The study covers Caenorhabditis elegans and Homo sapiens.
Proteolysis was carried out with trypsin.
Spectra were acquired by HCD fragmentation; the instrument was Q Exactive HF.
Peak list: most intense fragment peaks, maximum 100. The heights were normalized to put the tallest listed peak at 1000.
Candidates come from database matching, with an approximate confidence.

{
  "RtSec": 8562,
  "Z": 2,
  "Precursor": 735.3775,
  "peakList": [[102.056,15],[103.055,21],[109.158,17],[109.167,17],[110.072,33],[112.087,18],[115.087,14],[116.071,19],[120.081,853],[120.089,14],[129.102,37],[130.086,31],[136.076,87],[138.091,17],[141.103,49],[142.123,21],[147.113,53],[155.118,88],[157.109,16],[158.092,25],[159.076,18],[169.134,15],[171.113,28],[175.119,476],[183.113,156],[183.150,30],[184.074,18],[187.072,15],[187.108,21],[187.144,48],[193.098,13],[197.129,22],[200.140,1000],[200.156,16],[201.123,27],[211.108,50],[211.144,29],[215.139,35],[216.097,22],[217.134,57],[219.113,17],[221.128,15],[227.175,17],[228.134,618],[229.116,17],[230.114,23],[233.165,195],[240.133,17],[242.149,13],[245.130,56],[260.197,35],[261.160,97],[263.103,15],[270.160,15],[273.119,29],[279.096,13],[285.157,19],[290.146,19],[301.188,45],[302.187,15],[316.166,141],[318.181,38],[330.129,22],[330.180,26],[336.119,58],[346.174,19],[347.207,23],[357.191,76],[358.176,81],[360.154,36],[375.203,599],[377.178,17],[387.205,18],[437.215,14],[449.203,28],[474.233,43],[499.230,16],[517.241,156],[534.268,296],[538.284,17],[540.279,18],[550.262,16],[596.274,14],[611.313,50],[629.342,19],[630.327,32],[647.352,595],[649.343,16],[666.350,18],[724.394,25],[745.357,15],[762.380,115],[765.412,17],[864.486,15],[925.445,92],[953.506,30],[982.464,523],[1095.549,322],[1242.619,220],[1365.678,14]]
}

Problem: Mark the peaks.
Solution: {"y1": 175.119, "y2": 290.146, "y3": 437.215, "y4": 534.268, "y5": 647.352, "y6": 762.380, "y7": 925.445, "y8": 982.464, "y9": 1095.549, "y10": 1242.619, "b2": 228.134, "b3": 375.203, "y1-H2O": 157.109, "y1-NH3": 158.092, "y2-NH3": 273.119, "y4-NH3": 517.241, "y5-H2O": 629.342, "y5-NH3": 630.327, "y6-NH3": 745.357, "b2-NH3": 211.108, "b3-H2O": 357.191, "b3-NH3": 358.176, "a2": 200.140, "a3": 347.207, "internal LG": 171.113, "internal LP-CO": 183.150, "internal LP": 211.144, "internal PF-CO": 217.134, "internal LF-CO": 233.165, "internal PF": 245.130, "internal LF": 261.160, "internal FD": 263.103, "internal YD": 279.096, "internal FLG": 318.181, "internal GYD": 336.119, "internal PFD": 360.154, "internal LGYD": 449.203, "R-NH3 immonium": 112.087, "F immonium": 120.081, "Y immonium": 136.076}

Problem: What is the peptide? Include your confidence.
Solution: {"NLFLGYDLPFDR": "99%"}

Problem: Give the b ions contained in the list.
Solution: b2 and b3.

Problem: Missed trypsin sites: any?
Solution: No site was missed.

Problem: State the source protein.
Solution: Probable holocytochrome-c-type synthase (cchl-1, P53703, Caenorhabditis elegans), residues 188 to 199.

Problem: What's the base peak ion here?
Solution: mz=200.140; ion=a2; description=the first 2 residues (NL), charge 1+, minus CO